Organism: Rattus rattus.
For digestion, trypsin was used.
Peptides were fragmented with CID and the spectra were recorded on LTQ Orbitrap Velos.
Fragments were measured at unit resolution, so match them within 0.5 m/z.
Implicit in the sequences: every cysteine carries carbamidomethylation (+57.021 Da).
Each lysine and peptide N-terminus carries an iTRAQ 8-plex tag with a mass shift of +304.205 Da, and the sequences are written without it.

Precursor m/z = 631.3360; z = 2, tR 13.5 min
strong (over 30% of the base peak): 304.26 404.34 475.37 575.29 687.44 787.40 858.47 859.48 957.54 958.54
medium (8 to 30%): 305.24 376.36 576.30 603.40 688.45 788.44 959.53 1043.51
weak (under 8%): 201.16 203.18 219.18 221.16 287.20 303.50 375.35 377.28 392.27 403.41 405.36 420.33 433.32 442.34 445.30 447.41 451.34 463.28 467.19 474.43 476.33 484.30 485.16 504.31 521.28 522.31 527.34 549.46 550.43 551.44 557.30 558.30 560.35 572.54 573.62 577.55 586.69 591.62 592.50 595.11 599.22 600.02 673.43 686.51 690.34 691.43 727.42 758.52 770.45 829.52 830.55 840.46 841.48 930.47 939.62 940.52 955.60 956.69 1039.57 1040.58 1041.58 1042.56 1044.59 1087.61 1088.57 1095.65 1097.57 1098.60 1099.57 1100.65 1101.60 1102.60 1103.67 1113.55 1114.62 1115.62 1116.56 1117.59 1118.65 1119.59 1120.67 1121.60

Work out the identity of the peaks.
y(8)	858.47
y(5)	575.29
b(1)	404.34
y(7)	787.40
b(4)	687.44
b(2)	475.37
y(2)	304.26
y(8) iso1	859.48
y(5) iso1	576.30
y(7) iso1	788.44
a(1)	376.36
b(4) iso1	688.45
b(1) iso1	405.36
b(8)	1087.61
y(6)	690.34
b(6)	829.52
b(2) iso1	476.33
y(8)-H2O	840.46
a(2)	447.41
b(8) iso1	1088.57
y(2)-NH3	287.20
b(5)	758.52
b(7)-H2O	940.52
y(5)-NH3	558.30
y(5)-H2O	557.30
b(6) iso1	830.55
y(6) iso1	691.43

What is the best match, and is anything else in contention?
VAPDAAEER (near certain, 99%)

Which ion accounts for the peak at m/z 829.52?
mz=829.52; ion=b(6); description=the first 6 residues (VAPDAA), charge 1+

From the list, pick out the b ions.
b1, b2, b4, b5, b6 and b8.